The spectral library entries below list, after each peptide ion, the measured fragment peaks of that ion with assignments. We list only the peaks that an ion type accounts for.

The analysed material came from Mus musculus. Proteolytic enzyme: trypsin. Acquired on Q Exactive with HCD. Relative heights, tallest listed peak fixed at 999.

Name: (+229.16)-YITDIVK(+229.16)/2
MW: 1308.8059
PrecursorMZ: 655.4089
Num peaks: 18
136.075 107 imm. Y
230.170 999 intact tag
330.165 36 int. ITD
365.238 159 a1
376.275 472 y1
393.233 381 b1
475.343 176 y2
478.322 61 a2
506.317 150 b2
588.427 220 y3
607.364 59 b3
646.405 27 prec-H2O++
703.454 77 y4
722.391 426 b4
804.501 154 y5
835.475 148 b5
917.585 105 y6
934.542 94 b6
Conf.: 99%

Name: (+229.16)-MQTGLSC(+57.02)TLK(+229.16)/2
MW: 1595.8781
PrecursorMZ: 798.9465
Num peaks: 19
101.071 32 imm. Q
133.043 45 imm. C(cam)
230.170 999 intact tag
333.215 41 a1
361.210 81 b1
376.275 472 y1
489.269 72 b2
489.360 40 y2
590.407 39 y3
647.337 41 b4
750.437 38 y4
760.418 47 b5
789.935 44 prec-H2O++
837.472 58 y5
847.456 35 b6
1007.574 45 y7
1108.527 32 b8
1221.617 61 b9
1236.673 45 y9
Conf.: 99%

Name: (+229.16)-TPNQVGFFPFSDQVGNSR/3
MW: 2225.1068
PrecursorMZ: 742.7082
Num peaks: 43
101.071 81 imm. Q
120.081 999 imm. F
158.092 21 y1-NH3
175.119 75 y1
177.102 42 int. GF-CO
205.097 18 int. GF
212.103 41 int. PN
217.133 158 int. FP-CO
230.170 165 intact tag
244.093 19 int. DQ
245.128 76 int. FP
262.151 29 y2
303.223 31 a1
331.125 22 int. SDQ
331.217 190 b1
332.160 27 int. PFS
340.162 32 int. PNQ
416.188 18 y4-NH3
433.215 94 y4
447.187 33 int. PFSD
514.320 16 a3
532.283 51 y5
542.313 113 b3
553.764 20 y10++
575.245 23 int. PFSDQ
642.378 75 a4
643.317 44 y6-NH3
660.341 176 y6
670.371 296 b4
674.315 16 int. PFSDQV
769.440 85 b5
775.369 47 y7
826.461 311 b6
862.400 116 y8
945.534 83 a7
973.530 108 b7
1009.468 86 y9
1089.501 26 y10-NH3
1092.605 18 a8
1106.521 255 y10
1120.597 19 b8
1253.595 22 y11
1457.686 22 y13
Conf.: 99%